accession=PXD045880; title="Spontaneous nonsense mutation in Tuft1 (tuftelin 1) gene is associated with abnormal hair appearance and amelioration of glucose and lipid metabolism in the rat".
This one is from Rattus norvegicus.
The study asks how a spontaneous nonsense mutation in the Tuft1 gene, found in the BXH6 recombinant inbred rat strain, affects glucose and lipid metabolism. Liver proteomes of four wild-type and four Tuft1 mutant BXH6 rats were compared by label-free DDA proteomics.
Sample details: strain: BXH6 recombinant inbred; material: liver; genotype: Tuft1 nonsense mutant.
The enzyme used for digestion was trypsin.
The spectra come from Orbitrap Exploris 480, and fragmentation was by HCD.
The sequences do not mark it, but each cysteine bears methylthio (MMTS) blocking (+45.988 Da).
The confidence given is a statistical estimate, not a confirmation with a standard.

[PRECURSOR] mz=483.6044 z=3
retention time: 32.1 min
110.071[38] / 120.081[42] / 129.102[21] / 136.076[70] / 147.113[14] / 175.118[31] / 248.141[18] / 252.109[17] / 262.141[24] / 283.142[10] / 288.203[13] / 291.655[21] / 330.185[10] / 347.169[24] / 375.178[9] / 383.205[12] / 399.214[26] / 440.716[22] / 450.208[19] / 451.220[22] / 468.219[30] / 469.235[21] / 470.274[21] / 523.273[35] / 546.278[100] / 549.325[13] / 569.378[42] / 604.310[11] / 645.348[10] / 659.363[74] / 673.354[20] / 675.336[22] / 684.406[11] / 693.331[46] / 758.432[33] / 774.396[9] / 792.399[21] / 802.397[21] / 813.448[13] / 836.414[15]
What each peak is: y1 +R (175.118), y2 +I (288.203), y5 +PAL (569.378), y6 +D (684.406), y7 +E (813.448), b4 (523.273), b4++ (262.141), b6++ +IE (383.205), b7++ +D (440.716), H immonium (110.071)
Leading candidate: RQTHIEDPALIR
Confidence: confident
Modified residues: none; Precursor mass error: +1.2 ppm; Backbone bonds with an ion: 6 of 11; Order not shown by the fragments: R1-H4, P8-L10
Probably co-isolated: ASHTAPQVLFSHR (3+), giving b5 (468.219), y4 (546.278), y5 (659.363), b7 (693.331), y6 (758.432), b8 (792.399)